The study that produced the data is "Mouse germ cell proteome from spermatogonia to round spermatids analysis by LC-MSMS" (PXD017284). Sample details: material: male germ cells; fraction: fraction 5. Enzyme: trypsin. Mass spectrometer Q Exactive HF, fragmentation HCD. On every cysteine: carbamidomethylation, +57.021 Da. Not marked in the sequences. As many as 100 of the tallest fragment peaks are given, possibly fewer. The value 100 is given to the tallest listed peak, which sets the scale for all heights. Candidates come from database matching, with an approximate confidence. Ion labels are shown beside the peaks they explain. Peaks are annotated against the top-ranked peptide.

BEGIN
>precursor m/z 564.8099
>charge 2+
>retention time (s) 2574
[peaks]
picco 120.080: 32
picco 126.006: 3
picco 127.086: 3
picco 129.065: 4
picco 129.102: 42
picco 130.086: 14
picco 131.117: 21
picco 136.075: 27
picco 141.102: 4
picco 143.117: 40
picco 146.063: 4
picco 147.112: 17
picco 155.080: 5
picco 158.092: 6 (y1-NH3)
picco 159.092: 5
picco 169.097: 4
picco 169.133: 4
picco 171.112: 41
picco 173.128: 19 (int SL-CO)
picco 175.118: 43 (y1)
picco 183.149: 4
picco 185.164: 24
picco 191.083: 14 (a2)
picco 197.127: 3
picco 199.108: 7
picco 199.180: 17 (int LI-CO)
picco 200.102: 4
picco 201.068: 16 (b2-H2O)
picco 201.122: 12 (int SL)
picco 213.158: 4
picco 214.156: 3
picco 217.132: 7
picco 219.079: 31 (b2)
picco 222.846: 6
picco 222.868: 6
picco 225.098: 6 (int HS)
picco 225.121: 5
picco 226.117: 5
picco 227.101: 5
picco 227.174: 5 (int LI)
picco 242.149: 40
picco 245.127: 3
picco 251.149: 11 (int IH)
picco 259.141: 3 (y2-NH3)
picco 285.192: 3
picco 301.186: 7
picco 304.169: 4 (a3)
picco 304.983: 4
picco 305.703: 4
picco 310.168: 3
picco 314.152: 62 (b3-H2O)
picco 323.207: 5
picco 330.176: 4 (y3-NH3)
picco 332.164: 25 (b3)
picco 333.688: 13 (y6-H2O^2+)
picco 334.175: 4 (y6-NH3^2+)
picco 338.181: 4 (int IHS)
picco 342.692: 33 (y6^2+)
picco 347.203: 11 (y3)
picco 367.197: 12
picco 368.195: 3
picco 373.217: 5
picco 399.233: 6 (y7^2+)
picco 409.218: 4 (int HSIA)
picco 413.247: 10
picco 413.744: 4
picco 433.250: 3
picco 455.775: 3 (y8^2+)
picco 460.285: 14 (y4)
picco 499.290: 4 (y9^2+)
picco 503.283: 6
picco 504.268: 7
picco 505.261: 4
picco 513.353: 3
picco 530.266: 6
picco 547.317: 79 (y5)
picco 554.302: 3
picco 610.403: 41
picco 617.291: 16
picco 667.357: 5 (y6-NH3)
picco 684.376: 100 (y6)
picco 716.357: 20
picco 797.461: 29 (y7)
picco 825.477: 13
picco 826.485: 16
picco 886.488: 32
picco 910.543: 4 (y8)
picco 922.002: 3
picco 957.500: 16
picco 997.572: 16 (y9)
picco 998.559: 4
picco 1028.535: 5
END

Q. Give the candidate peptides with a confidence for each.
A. MSLIHSIATR, probability 99%

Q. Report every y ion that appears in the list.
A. y1, y3, y4, y5, y6, y7, y8 and y9.

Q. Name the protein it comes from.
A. Mediator of RNA polymerase II transcription subunit 23 (Med23, Q80YQ2), residues 537 to 546.

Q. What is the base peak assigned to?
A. It is y6 at m/z 684.376: the last 6 residues (HSIATR), charge 1+.